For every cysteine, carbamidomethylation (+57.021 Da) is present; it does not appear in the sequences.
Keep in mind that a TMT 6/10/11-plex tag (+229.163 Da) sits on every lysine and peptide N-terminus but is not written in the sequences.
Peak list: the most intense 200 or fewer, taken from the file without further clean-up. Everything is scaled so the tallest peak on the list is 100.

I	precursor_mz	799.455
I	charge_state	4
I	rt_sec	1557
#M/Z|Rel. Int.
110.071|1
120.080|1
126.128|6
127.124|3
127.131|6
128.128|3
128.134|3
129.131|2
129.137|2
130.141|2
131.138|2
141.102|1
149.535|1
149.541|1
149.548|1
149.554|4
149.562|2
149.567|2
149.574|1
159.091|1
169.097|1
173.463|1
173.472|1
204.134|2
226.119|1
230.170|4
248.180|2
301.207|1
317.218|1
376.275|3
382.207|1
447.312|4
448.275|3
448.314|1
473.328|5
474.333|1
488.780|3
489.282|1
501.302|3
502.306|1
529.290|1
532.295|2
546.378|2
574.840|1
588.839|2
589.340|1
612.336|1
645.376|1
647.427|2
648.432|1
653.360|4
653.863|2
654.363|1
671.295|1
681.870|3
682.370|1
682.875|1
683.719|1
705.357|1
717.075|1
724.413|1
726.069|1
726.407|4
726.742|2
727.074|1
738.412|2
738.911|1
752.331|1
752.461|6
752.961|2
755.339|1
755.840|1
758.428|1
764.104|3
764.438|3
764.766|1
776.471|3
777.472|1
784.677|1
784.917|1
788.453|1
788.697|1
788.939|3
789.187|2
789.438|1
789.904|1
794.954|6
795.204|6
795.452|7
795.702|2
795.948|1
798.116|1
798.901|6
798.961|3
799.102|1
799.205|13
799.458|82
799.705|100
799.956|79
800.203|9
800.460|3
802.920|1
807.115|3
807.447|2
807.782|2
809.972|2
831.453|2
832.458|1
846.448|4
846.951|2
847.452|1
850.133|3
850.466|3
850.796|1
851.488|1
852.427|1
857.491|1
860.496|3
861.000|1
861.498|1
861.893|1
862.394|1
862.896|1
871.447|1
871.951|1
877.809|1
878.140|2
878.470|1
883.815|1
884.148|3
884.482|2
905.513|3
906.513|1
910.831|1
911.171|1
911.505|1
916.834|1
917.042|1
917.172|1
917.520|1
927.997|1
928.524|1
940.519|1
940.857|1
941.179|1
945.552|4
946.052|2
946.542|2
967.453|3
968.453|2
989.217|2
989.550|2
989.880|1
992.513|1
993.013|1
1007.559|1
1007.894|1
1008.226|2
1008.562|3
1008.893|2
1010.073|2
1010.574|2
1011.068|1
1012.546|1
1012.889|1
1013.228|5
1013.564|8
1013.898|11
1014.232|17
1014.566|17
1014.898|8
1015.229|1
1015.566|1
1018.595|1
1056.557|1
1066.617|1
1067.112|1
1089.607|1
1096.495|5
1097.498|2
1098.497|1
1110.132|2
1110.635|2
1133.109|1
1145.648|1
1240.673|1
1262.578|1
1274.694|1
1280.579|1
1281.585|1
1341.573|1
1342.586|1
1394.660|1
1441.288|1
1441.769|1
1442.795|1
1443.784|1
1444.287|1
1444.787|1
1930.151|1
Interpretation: EKMESLEGLTDKQIEETVAK
Match confidence: 99%
Formula: C128[13C]16H244N28[15N]4O45S
Monoisotopic mass: 3193.7927 Da
Order not shown by the fragments: E1-E4
Interpreted peaks:
799.705 parent⁴⁺ iso1
799.458 parent⁴⁺
799.956 parent⁴⁺ iso2
800.203 parent⁴⁺ iso3
795.452 parent-NH3⁴⁺ iso1
795.204 parent-NH3⁴⁺
752.461 y9²⁺
126.128 tag reporter
127.131 tag reporter
794.954 parent-H2O⁴⁺
846.448 b11²⁺
726.407 b13³⁺
653.360 b7²⁺
230.170 whole tag
447.312 y2
945.552 y13²⁺
127.124 tag reporter
788.939 b10²⁺
850.133 b16³⁺
850.466 b16³⁺ iso1
905.513 y6
681.870 b8²⁺
128.134 tag reporter
376.275 y1
764.104 b14³⁺
807.115 b15³⁺
776.471 y5
128.128 tag reporter
488.780 b4²⁺
764.438 b14³⁺ iso1
860.496 y11²⁺
726.742 b13³⁺ iso1
807.447 b15³⁺ iso1
129.131 tag reporter
752.961 y9²⁺ iso1
946.052 y13²⁺ iso1
807.782 b15³⁺ iso2
1010.574 y14²⁺ iso1
846.951 b11²⁺ iso1
129.137 tag reporter
532.295 b5²⁺
738.412 b9²⁺
647.427 y4
130.141 tag reporter
653.863 b7²⁺ iso1
795.702 parent-NH3⁴⁺ iso2
588.839 b6²⁺
546.378 y3
1010.073 y14²⁺
1110.132 y16²⁺
131.138 tag reporter
1110.635 y16²⁺ iso1
809.972 y10²⁺
861.000 y11²⁺ iso1
917.172 b18³⁺ iso1
1018.595 y7
795.948 parent-NH3⁴⁺ iso3
916.834 b18³⁺
764.766 b14³⁺ iso2
850.796 b16³⁺ iso2
727.074 b13³⁺ iso2
789.438 b10²⁺ iso1
683.719 b12³⁺
906.513 y6 iso1
1066.617 y15²⁺
682.370 b8²⁺ iso1
940.857 b19³⁺ iso1
940.519 b19³⁺
738.911 b9²⁺ iso1
589.340 b6²⁺ iso1
1067.112 y15²⁺ iso1
883.815 b17³⁺
489.282 b4²⁺ iso1
847.452 b11²⁺ iso2
1145.648 b14²⁺
682.875 b8²⁺ iso2
1011.068 y14²⁺ iso2
448.314 y2 iso1
917.042 y12²⁺
861.498 y11²⁺ iso2
648.432 y4 iso1
851.488 y11-H2O²⁺
777.472 y5 iso1
654.363 b7²⁺ iso2
1274.694 b16²⁺

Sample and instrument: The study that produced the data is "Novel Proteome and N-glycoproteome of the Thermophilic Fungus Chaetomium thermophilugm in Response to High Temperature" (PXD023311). Biological source: Thermochaetoides thermophila. Sample conditions: strain: CGMCC 3.17990; material: mycelium; medium: CCM medium; time: 3 days growth; temperature: 30, 50 and 55 °C mixed in one TMT set; fraction: 15. Digested with trypsin. Instrument and fragmentation method: Q Exactive Plus, HCD.